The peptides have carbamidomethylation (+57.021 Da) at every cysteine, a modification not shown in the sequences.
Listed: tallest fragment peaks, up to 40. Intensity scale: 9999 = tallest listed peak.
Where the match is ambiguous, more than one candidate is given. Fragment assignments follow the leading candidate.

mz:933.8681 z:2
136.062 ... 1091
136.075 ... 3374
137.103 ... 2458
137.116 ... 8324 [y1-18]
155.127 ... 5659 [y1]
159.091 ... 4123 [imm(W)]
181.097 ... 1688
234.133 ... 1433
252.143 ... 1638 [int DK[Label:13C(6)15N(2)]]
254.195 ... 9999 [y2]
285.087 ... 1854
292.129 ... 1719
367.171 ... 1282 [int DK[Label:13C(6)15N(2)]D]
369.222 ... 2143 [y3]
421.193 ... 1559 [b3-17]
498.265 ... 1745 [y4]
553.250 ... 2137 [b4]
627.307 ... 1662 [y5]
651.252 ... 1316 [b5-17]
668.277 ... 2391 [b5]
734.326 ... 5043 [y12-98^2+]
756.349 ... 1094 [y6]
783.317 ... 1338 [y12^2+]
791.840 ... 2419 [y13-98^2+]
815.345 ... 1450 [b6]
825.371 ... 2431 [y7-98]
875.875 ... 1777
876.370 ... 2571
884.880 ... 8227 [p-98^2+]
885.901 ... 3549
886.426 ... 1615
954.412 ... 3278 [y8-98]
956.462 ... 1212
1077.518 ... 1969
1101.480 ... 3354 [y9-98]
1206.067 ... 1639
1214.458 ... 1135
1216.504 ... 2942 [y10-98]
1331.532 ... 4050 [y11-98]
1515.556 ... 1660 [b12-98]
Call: WDK[Label:13C(6)15N(2)]DDFES[Phospho]EEEDVK[Label:13C(6)15N(2)], 99%
Modifications: a heavy SILAC label on K3, phosphorylation on S8 and a heavy SILAC label on K14
Theoretical neutral mass: 1865.7215 Da
Measured neutral mass: 1865.722 Da

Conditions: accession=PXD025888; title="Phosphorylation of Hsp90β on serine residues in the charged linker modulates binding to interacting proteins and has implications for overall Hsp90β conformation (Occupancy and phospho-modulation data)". In terms of species, the sample is from Homo sapiens. Run on Orbitrap Fusion.